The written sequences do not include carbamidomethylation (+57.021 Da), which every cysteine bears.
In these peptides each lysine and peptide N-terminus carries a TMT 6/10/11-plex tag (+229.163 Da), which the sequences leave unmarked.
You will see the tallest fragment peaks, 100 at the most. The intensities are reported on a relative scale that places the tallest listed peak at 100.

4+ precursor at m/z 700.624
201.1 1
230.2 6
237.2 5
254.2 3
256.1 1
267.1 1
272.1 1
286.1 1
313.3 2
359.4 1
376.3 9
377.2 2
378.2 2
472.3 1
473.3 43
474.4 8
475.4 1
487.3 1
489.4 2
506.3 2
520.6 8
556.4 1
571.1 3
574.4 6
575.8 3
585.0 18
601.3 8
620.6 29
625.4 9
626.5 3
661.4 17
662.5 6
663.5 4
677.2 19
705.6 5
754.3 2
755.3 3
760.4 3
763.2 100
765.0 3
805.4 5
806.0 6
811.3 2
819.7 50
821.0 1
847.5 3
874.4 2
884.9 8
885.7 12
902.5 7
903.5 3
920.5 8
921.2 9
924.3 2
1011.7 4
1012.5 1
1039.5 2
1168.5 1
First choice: EGANPGFHEAIGDIMALSVSTPK
Est. probability: 99%
Close rivals: none
Modified residues: only the fixed ones | Formula: C118[13C]8H201N29[15N]2O38S | Theoretical neutral mass: 2798.4679 Da | Explained intensity: 79% | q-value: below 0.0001 | Neutral mass: 2798.467 Da | Order taken from the database: E1-A3, P5-G6
What each peak is: 763.2 is b13^2, 819.7 is b14^2, 473.3 is y2, 620.6 is b10^2, 677.2 is b11^2, 585.0 is b9^2, 661.4 is y4, 376.3 is y1, 884.9 is b15^2, 520.6 is b8^2, 601.3 is b4, 474.4 is y2+i, 920.5 is b16^2, 902.5 is b7, 662.5 is y4+i, 574.4 is y3, 705.6 is b12^2, 237.2 is y2^2, 903.5 is b7+i, 760.4 is y5, 847.5 is y6, 755.3 is b6, 1039.5 is b8, 377.2 is y1+i, 487.3 is b3, 1168.5 is b9

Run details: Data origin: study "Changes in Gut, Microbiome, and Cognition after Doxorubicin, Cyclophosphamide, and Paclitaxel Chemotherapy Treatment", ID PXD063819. Taxon: Mus musculus. Enzyme: trypsin. Data acquired on Orbitrap Eclipse. Fragments were measured at unit resolution, so match them within 0.5 m/z.